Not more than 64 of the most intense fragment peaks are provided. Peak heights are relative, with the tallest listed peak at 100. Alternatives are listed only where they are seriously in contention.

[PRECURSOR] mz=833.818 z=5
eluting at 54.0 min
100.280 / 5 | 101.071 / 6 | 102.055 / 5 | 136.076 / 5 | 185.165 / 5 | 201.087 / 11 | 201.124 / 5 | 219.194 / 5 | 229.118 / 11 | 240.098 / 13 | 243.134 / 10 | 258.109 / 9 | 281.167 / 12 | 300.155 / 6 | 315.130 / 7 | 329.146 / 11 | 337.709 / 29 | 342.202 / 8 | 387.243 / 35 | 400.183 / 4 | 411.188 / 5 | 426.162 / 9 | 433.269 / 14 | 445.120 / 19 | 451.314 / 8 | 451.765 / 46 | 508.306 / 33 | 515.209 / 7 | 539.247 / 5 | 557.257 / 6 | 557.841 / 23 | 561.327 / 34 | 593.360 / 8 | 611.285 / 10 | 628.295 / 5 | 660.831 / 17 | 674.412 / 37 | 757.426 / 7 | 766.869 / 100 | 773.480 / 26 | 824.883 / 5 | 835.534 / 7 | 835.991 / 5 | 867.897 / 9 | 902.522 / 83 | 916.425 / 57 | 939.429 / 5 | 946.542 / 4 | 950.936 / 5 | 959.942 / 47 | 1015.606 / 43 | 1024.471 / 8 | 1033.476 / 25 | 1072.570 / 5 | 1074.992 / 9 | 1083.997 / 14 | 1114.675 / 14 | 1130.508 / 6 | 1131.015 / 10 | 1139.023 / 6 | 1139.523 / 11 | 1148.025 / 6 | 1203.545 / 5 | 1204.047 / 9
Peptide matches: {"[iTRAQ8plex]-QQLVELVAEQADLEQTFSPSDPDC[Carbamidomethyl]VDRLLQC[Carbamidomethyl]TR": "near certain, 99%"}
Mods: an iTRAQ 8-plex tag on the N-terminus, carbamidomethylation on C24 and carbamidomethylation on C31
Bond coverage: 15 of 32
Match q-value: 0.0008
Measured neutral mass: 4164.054 Da
Residues the ladder does not order: A8-E14, S20-D21, P22-D23, C24-R33
What each peak is:
y12^2+: 766.869
b5: 902.522
y15^2+: 916.425
y16^2+: 959.942
b6: 1015.606
b3: 674.412
b2: 561.327
b4: 773.480
y17^2+: 1033.476
y10^2+: 660.831
b7: 1114.675
y18^2+: 1083.997
b1: 433.269
internal-EQ-18: 240.098
y19-17^2+: 1139.523
internal-VE: 229.118
internal-AEQ: 329.146
internal-AE: 201.087
y15^3+: 611.285
internal-EL: 243.134
y18-18^2+: 1074.992
y14^2+: 867.897
internal-EQ: 258.109
y20-18^2+ 13C: 1204.047
y17-18^2+: 1024.471
internal-LVE: 342.202
internal-QAD: 315.130
y19^2+: 1148.025
internal-VAE: 300.155
y19-18^2+: 1139.023
imm. Q: 101.071
imm. E: 102.055
y16-18^2+: 950.936
internal-VE-28: 201.124
y20-18^2+: 1203.545
internal-AEQA: 400.183

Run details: The sample was prepared from Rattus rattus. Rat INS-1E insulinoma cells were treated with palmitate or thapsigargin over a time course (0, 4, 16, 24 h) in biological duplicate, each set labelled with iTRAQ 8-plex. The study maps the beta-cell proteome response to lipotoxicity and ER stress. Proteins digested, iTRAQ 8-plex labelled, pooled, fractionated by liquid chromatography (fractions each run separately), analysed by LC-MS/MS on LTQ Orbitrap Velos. Experimental condition: material: INS-1E insulinoma cells; strain: INS-1E. The peptides result from digestion with trypsin. The instrument was LTQ Orbitrap Velos, and the fragmentation method was HCD.